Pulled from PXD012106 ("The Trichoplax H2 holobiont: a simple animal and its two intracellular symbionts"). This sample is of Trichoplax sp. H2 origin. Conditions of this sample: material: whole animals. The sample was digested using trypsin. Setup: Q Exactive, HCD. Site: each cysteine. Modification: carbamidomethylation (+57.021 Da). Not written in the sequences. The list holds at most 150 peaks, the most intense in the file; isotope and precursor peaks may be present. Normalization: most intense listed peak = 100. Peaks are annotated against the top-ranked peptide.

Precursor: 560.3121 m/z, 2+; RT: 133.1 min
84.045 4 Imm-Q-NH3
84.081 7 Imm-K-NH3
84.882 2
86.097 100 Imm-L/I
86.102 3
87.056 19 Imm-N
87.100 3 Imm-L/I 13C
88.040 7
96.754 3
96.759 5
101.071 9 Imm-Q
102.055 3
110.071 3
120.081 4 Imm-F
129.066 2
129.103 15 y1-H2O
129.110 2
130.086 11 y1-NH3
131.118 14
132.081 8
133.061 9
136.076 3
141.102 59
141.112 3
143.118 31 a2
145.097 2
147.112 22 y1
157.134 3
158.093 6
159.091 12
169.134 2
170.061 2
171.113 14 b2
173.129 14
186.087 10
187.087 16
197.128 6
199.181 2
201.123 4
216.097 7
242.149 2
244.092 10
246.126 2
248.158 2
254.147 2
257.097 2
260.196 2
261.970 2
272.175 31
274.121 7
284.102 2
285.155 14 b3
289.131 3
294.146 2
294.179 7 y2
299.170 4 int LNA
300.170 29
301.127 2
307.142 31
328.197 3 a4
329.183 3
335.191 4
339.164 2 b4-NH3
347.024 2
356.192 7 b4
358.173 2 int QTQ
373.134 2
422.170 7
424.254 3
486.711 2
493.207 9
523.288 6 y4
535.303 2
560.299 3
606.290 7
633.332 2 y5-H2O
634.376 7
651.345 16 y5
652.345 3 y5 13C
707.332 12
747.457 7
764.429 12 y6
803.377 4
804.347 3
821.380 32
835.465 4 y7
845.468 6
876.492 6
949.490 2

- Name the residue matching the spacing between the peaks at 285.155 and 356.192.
  The step is 71.037; alanine (A) has residue mass 71.037 and matches it.

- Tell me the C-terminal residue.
  K (lysine).

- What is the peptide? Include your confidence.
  {"GLNAIQTQFK": "99%"}
Looks chimeric with: LWNTLADCK, 2+, precursor 560.78. Ions: b2 300.170, y2 307.142, y3 422.170, y4 493.207, y5 606.290, y7 821.380